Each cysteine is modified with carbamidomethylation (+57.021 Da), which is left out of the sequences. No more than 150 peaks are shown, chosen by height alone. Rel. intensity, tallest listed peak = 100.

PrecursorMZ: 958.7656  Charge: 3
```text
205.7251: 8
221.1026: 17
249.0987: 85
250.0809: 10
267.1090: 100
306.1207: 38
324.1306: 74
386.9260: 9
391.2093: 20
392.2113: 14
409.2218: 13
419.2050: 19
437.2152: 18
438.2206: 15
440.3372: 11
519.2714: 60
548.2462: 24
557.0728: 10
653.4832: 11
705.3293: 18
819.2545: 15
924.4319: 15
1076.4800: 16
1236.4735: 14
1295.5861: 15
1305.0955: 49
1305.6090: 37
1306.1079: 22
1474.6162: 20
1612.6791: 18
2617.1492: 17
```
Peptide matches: {"EHGLEGVSGLHFHTHCEQNADALCR": "90%"}
Mods: only the fixed ones
Monoisotopic mass: 2873.2722 Da
Precursor mass error: +1.0 ppm
Share of listed intensity explained: 62%
Backbone bonds with an ion: 7 of 24
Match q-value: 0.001
Measured neutral mass: 2873.275 Da
Residues whose order the peaks leave open: E1-H2, E5-H13, T14-C16, E17-N19, A20-D21, A22-R25
Assignments: b2-18 at 249.10 | b2 at 267.11 | b3-18 at 306.12 | b3 at 324.13 | a4 at 409.22 | b4-18 at 419.21 | b4 at 437.22 | y4 at 519.27 | b5-18 at 548.25 | y6 at 705.33 | y9 at 1076.48 | y23-18(2+) at 1295.59 | y12 at 1474.62

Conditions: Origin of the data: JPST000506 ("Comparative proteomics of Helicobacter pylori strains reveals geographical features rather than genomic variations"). Experimental condition: organism: Helicobacter pylori. The proteins had been digested by trypsin.